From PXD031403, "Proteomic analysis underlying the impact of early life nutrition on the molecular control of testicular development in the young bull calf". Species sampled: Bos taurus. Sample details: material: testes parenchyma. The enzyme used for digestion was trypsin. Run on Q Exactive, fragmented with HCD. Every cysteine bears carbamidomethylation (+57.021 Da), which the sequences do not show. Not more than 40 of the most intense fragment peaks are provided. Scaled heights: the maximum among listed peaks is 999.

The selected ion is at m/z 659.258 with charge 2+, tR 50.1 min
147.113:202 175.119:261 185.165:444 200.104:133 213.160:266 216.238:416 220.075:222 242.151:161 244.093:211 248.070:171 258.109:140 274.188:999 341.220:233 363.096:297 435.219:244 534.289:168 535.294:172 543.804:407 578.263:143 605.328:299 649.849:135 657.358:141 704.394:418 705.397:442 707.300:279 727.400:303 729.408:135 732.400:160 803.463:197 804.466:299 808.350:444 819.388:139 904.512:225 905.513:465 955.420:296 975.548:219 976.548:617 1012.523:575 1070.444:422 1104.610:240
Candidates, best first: unidentified
Observed mass: 1316.501 Da